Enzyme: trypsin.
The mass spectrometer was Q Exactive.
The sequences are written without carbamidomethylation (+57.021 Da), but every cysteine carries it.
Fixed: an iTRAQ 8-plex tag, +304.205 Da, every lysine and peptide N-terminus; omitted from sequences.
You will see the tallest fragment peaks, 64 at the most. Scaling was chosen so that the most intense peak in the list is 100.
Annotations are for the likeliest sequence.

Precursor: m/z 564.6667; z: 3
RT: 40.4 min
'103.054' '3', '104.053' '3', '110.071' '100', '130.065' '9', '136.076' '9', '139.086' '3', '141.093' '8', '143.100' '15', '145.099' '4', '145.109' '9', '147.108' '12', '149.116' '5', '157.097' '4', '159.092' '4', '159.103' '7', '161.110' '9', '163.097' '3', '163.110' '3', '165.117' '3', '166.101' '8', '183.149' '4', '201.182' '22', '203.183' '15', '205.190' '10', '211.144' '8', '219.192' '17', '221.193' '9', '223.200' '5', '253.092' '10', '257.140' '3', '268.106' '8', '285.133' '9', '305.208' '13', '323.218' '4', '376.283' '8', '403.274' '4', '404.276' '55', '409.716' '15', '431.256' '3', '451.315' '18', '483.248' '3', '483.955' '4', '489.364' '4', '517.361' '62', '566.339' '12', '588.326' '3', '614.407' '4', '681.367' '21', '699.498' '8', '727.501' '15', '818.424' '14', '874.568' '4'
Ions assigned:
* 451.315 = y1 +K
* 566.339 = y2 +D
* 681.367 = y3 +D
* 818.424 = y4 +H
* 409.716 = y4²⁺
* 483.248 = y5²⁺ +F
* 588.326 = y7²⁺ +PL
* 404.276 = b1 +V
* 517.361 = b2 +L
* 614.407 = b3 +P
* 727.501 = b4 +L
* 874.568 = b5 +F
* 376.283 = a1
* 489.364 = a2
* 699.498 = a4
* 183.149 = int(LP-CO)
* 211.144 = int(LP)
* 253.092 = int(HD)
* 257.140 = int(FH-CO)
* 285.133 = int(FH)
* 110.071 = immonium H
* 305.208 = intact tag
Suggested sequence: VLPLFHDDK (near certain)
Modified residues: only the fixed ones; Formula: C65[13C]14H126N18[15N]2O20; Calculated monoisotopic mass: 1690.9868 Da; Intensity explained: 64%; Bonds covered: 8 of 8; Protein's organism: Ctenopharyngodon idella; Measured neutral mass: 1690.978 Da